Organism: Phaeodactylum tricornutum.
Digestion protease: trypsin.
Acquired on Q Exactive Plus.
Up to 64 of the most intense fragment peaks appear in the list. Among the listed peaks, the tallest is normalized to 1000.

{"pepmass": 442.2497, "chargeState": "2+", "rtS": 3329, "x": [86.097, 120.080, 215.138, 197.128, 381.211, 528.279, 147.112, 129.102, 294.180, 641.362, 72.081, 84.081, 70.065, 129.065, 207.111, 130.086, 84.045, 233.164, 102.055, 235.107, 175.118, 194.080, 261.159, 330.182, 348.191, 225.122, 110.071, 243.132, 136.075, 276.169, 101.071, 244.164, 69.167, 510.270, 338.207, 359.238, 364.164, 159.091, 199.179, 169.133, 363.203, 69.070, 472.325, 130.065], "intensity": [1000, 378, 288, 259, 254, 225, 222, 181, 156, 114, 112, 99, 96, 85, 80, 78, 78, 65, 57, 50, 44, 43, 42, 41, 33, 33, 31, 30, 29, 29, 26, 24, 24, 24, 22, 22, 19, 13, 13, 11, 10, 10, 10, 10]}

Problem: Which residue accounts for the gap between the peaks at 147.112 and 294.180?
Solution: The two peaks differ by 147.068; this matches phenylalanine (F), residue mass 147.068.

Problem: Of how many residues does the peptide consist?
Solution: 7 residues.

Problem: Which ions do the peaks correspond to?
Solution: E-H2O immonium = 84.05, K-NH3 immonium = 84.08, L/I immonium = 86.10, a_1+ = 102.06, F immonium = 120.08, y_1-H2O+ = 129.10, y_1-NH3+ = 130.09, y_1+ = 147.11, int. FS-CO = 207.11, a_2+ = 215.14, b_2-H2O+ = 225.12, int. LF-CO = 233.16, int. FS = 235.11, b_2+ = 243.13, int. LF = 261.16, y_2-H2O+ = 276.17, y_2+ = 294.18, int. LFS-H2O = 330.18, b_3-H2O+ = 338.21, int. LFS = 348.19, y_3-H2O+ = 363.20, y_3+ = 381.21, y_4-H2O+ = 510.27, y_4+ = 528.28, y_5+ = 641.36

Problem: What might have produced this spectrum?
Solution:
#1 EILFSFK: 99%

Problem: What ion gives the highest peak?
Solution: The peak at m/z 86.097 belongs to L/I immonium, i.e. the immonium ion of leucine or isoleucine.

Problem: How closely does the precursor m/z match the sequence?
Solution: Since the calculated m/z is 442.2498, the error works out to -0.3 ppm.

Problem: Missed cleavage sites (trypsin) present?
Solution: Count: 0.

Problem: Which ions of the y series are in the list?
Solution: y1, y2, y3, y4 and y5.